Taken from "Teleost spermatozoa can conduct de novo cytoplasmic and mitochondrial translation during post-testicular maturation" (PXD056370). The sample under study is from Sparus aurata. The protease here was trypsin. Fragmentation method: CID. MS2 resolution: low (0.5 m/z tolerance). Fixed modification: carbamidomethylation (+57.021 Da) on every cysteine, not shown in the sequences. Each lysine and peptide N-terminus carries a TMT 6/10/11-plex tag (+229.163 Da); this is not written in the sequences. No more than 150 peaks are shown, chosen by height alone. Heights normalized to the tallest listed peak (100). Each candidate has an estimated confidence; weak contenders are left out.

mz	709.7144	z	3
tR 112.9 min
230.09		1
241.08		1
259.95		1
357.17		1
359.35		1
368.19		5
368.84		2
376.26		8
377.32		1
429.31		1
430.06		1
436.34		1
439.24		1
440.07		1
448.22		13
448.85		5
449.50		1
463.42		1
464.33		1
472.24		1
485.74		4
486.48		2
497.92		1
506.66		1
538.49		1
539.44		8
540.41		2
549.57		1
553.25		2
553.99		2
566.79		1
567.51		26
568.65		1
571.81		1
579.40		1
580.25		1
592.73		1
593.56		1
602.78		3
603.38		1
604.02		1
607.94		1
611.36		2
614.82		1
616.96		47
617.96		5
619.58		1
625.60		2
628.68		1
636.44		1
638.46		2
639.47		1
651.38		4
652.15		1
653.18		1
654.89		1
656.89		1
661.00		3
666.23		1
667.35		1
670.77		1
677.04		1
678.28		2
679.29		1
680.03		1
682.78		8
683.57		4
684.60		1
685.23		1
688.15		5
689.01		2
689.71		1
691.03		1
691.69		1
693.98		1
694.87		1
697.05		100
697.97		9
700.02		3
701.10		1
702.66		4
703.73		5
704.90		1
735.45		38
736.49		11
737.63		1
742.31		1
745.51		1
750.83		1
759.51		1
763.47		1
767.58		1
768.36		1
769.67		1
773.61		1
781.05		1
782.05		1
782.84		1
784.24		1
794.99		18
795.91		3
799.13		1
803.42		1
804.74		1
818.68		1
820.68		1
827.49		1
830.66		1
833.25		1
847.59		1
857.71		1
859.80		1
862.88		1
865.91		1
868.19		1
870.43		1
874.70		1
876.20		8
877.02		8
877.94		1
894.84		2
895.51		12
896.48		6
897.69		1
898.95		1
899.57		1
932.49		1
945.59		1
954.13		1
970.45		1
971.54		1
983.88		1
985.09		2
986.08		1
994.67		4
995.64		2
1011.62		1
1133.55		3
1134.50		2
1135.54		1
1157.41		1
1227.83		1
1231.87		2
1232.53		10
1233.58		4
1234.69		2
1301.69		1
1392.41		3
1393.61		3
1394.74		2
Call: FIHDDLYVCPVYK
Estimated probability: 0.99
Calculated monoisotopic mass: 2126.1276 Da | Matched intensity: 68% | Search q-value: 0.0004 | Organism: Sparus aurata | Precursor neutral mass: 2126.121 Da | Residues whose order the peaks leave open: I2-L6, P10-V11
Matched peaks: b9²⁺ = 697.05; b8²⁺ = 616.96; y4 = 735.45; b7²⁺ = 567.51; b11²⁺ = 794.99; y5²⁺ = 448.22; y5 = 895.51; y4 iso1 = 736.49; b8 = 1232.53; y2 = 539.44; y12²⁺ = 876.20; y1 = 376.26; y5 iso1 = 896.48; y4²⁺ = 368.19; p-H2O³⁺ = 703.73; b6²⁺ = 485.74; b8 iso1 = 1233.58; y6 = 994.67; b7 = 1133.55; y6 iso1 = 995.64; y2 iso1 = 540.41; b7 iso1 = 1134.50